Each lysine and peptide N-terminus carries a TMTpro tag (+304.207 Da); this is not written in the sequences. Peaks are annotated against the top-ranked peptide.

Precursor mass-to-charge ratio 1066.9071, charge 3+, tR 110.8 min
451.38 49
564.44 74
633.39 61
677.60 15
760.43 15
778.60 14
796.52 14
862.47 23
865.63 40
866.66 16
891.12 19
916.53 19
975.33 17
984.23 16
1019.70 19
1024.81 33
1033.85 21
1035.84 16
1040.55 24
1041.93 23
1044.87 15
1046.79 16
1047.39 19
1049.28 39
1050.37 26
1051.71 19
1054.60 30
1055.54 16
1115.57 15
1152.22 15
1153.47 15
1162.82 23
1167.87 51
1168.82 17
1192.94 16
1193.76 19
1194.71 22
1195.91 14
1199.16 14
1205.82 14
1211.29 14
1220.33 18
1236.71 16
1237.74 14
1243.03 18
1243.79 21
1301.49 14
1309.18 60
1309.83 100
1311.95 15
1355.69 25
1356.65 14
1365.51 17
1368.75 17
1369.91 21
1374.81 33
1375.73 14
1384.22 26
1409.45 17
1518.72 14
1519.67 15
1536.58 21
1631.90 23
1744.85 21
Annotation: 451.38 -> y(1) | 564.44 -> y(2) | 633.39 -> b(4) | 677.60 -> y(3) | 778.60 -> y(4) | 865.63 -> y(5) | 866.66 -> y(5) M+1 | 916.53 -> b(7) | 1024.81 -> b(18)^2 | 1167.87 -> b(21)^2 | 1211.29 -> b(22)^2 | 1237.74 -> y(9) | 1309.18 -> b(24)-18^2 | 1355.69 -> b(11) | 1356.65 -> b(11) M+1 | 1374.81 -> b(25)^2 | 1518.72 -> b(12) | 1519.67 -> b(12) M+1 | 1631.90 -> b(13)
Hits:
1. DGGVPADPDNIYLTTGASDGISTILK 0.99
Chemical formula: C128[13C]14H230N30[15N]4O48
Error: +1.3 ppm
Cleavages seen: 12 of 25
Source protein: Alanine aminotransferase 2 (GPT2, Q8TD30)
Measured neutral mass: 3197.699 Da
Residues whose order the peaks leave open: D1-V4, P5-D7, P8-I11, T14-A17, D19-I21

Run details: The sample comes from Homo sapiens. The sample: strain: HEK293T; material: cultured cells; extract: AHA-labelled newly synthesized proteins, streptavidin enrichment. Cleavage enzyme: trypsin. Run on Orbitrap Fusion Lumos, fragmented with CID. Fragment m/z values are accurate only to about 0.5.